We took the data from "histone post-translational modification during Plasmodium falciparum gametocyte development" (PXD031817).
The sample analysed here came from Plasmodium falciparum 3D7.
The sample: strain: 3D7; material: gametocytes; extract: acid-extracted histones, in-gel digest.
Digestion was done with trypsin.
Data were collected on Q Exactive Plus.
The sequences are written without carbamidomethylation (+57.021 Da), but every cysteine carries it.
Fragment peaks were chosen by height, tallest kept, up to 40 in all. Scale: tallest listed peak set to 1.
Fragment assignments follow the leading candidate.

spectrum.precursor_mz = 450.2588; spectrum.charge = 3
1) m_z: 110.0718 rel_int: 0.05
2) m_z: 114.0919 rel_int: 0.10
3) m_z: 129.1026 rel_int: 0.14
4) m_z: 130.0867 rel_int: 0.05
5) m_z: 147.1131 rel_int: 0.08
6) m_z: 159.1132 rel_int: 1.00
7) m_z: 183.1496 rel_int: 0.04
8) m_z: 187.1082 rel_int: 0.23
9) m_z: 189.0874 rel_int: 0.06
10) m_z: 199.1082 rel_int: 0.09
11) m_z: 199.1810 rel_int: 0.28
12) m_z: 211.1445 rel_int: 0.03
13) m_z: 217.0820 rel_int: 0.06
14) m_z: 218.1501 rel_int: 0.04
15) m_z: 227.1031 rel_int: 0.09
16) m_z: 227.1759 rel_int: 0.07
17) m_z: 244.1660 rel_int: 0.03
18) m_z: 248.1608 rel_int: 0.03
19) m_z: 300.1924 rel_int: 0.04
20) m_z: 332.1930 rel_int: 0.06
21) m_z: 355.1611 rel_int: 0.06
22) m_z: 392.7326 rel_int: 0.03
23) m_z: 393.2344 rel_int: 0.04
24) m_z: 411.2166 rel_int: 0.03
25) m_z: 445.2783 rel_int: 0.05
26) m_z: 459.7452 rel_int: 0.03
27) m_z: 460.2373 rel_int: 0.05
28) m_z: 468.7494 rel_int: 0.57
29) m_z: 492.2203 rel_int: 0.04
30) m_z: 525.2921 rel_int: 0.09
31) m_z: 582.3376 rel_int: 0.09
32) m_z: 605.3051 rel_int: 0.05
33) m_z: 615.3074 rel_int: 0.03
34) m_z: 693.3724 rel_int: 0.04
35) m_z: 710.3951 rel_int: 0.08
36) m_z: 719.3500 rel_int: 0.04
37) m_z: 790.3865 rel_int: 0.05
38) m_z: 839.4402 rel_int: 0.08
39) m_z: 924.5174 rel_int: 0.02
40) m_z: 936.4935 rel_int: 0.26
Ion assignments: y1 +K at 147.11, y2 +A at 218.15, y3 +N at 332.19, y4 +L at 445.28, y5 +H at 582.34, y6 +Q at 710.40, y7 +E at 839.44, y8 +P at 936.49, y8++ at 468.75, y9++ +L at 525.29, b2 +SV at 187.11, b3 +I at 300.19, y1-H2O at 129.10, y1-NH3 at 130.09, y6-NH3 at 693.37, y7-H2O++ at 411.22, y8-H2O++ at 459.75, y8-NH3++ at 460.24, a2 at 159.11, LP-CO internal at 183.15, PE-CO internal at 199.11, IL-CO internal at 199.18, LP internal at 211.14, PE internal at 227.10, IL internal at 227.18, PEQ internal at 355.16, PEQH internal at 492.22, PEQHL internal at 605.31, PEQHLN internal at 719.35, imm H at 110.07
Match: SVILPEQHLNAK, secure, 99%
Molecular formula: C60H101N17O18
Calculated monoisotopic mass: 1347.7510 Da
Intensity explained: 89%
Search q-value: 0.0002
Neutral mass: 1347.755 Da